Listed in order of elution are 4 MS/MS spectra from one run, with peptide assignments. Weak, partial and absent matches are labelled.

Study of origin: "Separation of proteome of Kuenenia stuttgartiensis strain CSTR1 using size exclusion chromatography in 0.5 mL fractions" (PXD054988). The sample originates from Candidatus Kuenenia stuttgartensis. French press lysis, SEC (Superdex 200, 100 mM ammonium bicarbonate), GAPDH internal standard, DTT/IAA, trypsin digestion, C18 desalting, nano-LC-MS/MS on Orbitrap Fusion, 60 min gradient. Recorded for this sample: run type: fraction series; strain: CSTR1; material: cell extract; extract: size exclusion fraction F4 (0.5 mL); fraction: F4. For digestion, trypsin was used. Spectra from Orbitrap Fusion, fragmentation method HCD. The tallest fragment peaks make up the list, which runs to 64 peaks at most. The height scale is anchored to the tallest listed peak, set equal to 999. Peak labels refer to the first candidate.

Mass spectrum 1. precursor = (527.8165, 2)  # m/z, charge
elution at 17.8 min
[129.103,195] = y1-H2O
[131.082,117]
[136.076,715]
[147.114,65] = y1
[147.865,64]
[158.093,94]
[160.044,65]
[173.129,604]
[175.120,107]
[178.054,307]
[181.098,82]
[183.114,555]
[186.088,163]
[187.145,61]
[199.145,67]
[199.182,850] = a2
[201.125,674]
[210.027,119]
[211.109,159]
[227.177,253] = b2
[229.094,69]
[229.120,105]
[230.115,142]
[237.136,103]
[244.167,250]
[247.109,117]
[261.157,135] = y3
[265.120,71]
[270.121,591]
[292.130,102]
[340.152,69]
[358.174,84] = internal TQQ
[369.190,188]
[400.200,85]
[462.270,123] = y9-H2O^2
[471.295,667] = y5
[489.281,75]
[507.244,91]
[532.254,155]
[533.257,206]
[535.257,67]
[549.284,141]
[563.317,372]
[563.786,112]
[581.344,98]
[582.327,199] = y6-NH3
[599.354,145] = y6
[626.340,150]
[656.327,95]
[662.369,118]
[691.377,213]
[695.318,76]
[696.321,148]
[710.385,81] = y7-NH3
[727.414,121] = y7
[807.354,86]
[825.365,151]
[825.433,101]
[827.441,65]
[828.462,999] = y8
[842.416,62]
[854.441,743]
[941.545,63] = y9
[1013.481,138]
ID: LITQQPLGGK [99%]
Modified residues: none
Molecular formula: C47H83N13O14
Calculated mass: 1053.6182 Da
Taxon: Kuenenia stuttgartiensis

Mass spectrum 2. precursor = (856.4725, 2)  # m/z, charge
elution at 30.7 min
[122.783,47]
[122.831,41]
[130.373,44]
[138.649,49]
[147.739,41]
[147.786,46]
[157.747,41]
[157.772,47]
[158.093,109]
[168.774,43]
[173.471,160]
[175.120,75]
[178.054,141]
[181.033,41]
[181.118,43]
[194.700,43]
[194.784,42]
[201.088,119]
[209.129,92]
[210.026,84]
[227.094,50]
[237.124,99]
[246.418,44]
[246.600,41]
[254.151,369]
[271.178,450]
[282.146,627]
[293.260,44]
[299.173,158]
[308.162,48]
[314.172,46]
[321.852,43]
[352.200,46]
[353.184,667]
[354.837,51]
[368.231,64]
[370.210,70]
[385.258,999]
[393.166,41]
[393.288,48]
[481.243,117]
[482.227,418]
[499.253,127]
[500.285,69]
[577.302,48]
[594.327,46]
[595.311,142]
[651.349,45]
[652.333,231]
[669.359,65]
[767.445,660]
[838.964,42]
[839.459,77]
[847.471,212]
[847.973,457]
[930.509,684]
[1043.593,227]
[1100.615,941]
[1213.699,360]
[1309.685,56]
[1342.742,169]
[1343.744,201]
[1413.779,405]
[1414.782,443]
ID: not identified

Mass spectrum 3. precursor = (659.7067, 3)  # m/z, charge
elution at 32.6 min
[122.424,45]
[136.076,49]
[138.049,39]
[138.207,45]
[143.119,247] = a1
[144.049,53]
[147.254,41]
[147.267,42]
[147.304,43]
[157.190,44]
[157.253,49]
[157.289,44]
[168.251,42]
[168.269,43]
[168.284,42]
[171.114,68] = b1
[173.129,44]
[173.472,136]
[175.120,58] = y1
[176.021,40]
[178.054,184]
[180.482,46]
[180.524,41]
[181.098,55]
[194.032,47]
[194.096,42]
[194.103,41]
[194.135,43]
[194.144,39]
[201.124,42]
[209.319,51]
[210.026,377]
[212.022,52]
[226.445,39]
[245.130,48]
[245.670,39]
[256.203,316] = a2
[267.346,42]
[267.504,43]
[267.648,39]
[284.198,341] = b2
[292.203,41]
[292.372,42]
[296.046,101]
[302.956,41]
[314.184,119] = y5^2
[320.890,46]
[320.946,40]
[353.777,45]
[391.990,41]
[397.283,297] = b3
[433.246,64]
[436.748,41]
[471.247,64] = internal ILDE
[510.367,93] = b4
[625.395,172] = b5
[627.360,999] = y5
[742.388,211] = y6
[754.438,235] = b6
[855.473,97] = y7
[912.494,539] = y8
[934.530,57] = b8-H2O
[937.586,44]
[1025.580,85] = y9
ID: [Carbamidomethyl]-ILILDEPTIGLDPNQIR [90%]
Modified residues: carbamidomethylation on the N-terminus
Molecular formula: C88H149N23O28
Calculated mass: 1976.0942 Da
Taxon: Kuenenia stuttgartiensis

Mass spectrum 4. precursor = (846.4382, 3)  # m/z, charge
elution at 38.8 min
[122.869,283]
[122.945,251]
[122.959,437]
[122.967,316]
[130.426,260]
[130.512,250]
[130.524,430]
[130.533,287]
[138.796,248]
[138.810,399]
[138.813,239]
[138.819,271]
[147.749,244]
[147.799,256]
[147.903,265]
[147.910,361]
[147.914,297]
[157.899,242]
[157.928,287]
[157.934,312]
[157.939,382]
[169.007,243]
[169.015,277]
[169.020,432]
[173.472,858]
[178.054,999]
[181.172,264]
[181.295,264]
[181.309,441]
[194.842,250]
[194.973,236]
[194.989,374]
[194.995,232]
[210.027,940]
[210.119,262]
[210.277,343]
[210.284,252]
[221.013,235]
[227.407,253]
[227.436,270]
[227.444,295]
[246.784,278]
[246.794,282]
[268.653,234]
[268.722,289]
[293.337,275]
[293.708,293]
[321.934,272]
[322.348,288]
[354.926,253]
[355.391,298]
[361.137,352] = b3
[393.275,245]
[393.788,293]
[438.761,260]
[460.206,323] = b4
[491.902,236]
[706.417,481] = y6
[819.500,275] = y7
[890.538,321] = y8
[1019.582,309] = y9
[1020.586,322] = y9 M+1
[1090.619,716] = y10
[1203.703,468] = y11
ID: [Carbamidomethyl]-TSDVAGDGTTTATVLAEAIFLEGLK [40%]